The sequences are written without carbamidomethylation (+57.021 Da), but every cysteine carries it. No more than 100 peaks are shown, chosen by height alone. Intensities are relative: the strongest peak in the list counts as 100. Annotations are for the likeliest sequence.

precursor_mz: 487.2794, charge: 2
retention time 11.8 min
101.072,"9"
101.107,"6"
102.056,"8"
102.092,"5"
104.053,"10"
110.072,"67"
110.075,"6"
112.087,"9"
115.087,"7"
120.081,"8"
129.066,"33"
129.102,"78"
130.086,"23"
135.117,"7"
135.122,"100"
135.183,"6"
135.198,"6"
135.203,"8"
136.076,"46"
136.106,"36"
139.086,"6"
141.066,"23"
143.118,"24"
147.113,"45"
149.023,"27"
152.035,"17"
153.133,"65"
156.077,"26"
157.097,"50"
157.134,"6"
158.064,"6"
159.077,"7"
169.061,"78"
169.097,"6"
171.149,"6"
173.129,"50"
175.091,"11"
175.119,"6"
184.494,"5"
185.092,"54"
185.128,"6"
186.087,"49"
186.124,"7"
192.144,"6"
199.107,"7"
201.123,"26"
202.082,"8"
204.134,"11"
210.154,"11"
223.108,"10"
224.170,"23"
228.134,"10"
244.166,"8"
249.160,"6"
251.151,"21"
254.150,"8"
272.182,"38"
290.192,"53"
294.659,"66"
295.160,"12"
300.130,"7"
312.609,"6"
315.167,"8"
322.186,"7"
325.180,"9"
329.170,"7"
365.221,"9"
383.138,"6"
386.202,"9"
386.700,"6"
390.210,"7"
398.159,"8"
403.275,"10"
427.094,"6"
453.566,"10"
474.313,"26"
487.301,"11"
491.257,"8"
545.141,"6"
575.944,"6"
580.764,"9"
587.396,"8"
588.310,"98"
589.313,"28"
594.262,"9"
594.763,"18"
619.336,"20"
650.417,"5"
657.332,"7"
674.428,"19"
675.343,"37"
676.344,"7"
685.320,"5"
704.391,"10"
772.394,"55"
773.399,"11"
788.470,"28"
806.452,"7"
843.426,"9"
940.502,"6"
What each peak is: 135.12 (y1-H2O) | 169.06 (b2-NH3) | 110.07 (immonium H) | 153.13 (y1) | 290.19 (y2) | 186.09 (b2) | 272.18 (y2-H2O) | 136.11 (y1-NH3) | 788.47 (y7) | 474.31 (y4) | 674.43 (y6) | 403.28 (y3) | 386.20 (internal NSLA) | 101.07 (immonium Q) | 587.40 (y5) | 315.17 (internal NSL) | 322.19 (internal ALH) | 300.13 (b3)
Ranking: {"GQNSLALHK(+6.02)": "99%"}
Formula: C35[13C]6H70N14O13
Monoisotopic mass: 972.5448 Da
Error: -0.6 ppm
Intensity explained: 32%
Species: Mus musculus
Stretches of unproven order: G1-Q2

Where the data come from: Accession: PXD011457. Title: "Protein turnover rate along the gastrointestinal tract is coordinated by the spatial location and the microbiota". The sample material stems from Mus musculus. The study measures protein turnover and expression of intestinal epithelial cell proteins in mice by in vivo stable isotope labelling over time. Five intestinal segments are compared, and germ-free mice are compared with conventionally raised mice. The sample: treatment: germ-free. The enzyme used for digestion was trypsin. How were the ions fragmented? By HCD.